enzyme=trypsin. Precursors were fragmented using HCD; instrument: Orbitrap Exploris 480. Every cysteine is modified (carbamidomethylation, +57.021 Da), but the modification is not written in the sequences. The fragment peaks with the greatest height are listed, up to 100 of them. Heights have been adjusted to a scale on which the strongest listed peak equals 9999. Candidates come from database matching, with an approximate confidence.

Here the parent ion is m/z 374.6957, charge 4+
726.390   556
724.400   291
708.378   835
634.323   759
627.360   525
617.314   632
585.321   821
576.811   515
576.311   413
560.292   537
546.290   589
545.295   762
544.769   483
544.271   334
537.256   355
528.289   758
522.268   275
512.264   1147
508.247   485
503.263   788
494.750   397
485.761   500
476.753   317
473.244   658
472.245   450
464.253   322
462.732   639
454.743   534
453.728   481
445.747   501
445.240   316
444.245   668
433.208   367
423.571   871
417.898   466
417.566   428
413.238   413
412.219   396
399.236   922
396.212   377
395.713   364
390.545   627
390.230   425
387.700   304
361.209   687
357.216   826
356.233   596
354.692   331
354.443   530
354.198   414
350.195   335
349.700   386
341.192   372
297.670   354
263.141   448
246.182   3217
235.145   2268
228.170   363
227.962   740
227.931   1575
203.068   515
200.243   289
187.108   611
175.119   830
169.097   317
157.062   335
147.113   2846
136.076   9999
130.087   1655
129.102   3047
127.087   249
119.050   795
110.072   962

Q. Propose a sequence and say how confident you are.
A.
* YVNKREPTM[Oxidation]DVK, probability 99%

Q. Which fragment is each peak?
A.
m/z 129.102: y(1)-H2O
m/z 130.087: y(1)-NH3
m/z 136.076: immonium Y
m/z 147.113: y(1)
m/z 228.170: y(2)-H2O
m/z 235.145: a(2)
m/z 246.182: y(2)
m/z 263.141: b(2)
m/z 361.209: y(3)
m/z 395.713: b(6)++
m/z 444.245: b(7)++
m/z 485.761: b(8)-H2O++
m/z 508.247: y(4)
m/z 528.289: int(NKRE)
m/z 545.295: y(5)-CH4SO
m/z 560.292: y(9)++
m/z 585.321: y(10)-CH4SO++
m/z 617.314: y(10)++

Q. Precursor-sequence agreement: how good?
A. +2.4 ppm, based on a calculated m/z of 374.6948.

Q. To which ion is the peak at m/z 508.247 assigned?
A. The ion at m/z 508.247 is y(4), corresponding to the last 4 residues (MDVK), charge 1+.

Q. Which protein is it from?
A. NADH dehydrogenase [ubiquinone] iron-sulfur protein 8, mitochondrial (Ndufs8, G5BTV7, Heterocephalus glaber), residues 39 to 50.

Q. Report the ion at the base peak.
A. For m/z 136.076, the assignment is immonium Y: the immonium ion of tyrosine.